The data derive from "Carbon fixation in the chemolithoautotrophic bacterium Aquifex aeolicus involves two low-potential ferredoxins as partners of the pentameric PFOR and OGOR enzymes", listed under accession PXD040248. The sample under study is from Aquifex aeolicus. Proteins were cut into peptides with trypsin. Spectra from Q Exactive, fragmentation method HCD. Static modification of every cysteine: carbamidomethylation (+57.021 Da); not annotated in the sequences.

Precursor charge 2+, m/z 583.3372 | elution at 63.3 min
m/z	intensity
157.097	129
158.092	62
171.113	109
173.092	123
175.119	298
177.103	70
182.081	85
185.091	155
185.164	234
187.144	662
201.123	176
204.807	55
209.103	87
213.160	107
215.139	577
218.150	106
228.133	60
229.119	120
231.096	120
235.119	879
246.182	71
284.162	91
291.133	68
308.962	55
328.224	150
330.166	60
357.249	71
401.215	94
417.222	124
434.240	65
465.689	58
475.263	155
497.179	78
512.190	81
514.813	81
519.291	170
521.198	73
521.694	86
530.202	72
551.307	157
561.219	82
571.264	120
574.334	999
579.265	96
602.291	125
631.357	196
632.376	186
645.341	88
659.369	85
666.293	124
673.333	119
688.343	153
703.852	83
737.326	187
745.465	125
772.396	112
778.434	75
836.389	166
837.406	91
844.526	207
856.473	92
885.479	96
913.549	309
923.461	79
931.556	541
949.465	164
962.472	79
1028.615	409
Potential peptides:
  HPSVILGVSTR (prob. 0.99)
Formula: C51H88N16O15
Error: -1.4 ppm
Explained intensity: 39%
From protein: AAA+ ATPase domain-containing protein (aq_240, O66604)
Protein's organism: Aquifex aeolicus
Precursor neutral mass: 1164.660 Da
Specificity: one end was not made by the enzyme
Peak assignments: 574.334 -> precursor-H2O(2+); 235.119 -> b2; 931.556 -> y9; 1028.615 -> y10; 913.549 -> y9-H2O; 175.119 -> y1; 844.526 -> y8; 632.376 -> y6; 519.291 -> y5; 745.465 -> y7; 284.162 -> int. PSV; 514.813 -> y10(2+); 158.092 -> y1-NH3